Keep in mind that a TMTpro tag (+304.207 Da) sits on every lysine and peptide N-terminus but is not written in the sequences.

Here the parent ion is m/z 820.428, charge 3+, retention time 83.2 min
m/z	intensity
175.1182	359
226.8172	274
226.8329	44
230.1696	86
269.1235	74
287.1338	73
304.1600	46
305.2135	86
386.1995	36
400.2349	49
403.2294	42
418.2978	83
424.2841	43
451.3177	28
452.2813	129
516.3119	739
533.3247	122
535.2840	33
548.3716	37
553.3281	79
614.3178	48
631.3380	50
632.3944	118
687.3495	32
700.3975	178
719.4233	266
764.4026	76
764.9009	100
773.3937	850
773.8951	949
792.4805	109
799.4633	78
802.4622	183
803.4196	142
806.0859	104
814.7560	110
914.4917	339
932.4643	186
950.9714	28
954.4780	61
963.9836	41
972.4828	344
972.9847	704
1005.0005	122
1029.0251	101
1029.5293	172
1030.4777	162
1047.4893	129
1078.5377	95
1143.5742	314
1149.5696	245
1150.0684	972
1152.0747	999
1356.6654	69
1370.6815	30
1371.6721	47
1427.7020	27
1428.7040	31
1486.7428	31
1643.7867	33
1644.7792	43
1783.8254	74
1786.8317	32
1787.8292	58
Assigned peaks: 175.1182: y1 +R | 304.1600: y2 +E | 403.2294: y3 +V | 516.3119: y4 +L | 631.3380: y5 +D | 803.4196: y7 +AT | 932.4643: y8 +E | 1047.4893: y9 +D | 687.3495: y12^2 +GLR | 773.3937: y14^2 +TA | 452.2813: b1 +F | 553.3281: b2 +T | 700.3975: b3 +F | 799.4633: b4 +V | 914.4917: b5 +D | 764.4026: b11^2 | 972.4828: b15^2 | 1029.0251: b16^2 +L | 287.1338: y2-NH3 | 386.1995: y3-NH3 | 614.3178: y5-NH3 | 1356.6654: y12-NH3 | 1427.7020: y13-NH3 | 1643.7867: y15-NH3 | 424.2841: a1 | 814.7560: parent-NH3^3 | 305.2135: whole tag | 764.9009: b11^2 isotope | 773.8951: y14^2 isotope | 972.9847: b15^2 isotope | 1029.5293: b16^2 isotope | 1428.7040: y13-NH3 isotope | 1644.7792: y15-NH3 isotope
Shortlist:
1. FTFVDTAGLRDEATDLVER (confidence 99%)
Chemical formula: C102[13C]7H172N26[15N]2O36 | Calculated mass: 2458.2665 Da | Share of listed intensity explained: 57% | Bond coverage: 14 of 18 | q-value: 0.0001 | Protein match: tRNA modification GTPase MnmE (mnmE, Q6MGL5) | Protein positions: 276-294

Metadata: Organism: Bdellovibrio bacteriovorus HD100. Sample conditions: strain: HD100 and K-12 MG1655; material: cell pellet; genotype: wild type; medium: Ca/HEPES buffer. Protease for the digest: trypsin. Instrument for these spectra: Orbitrap Fusion Lumos.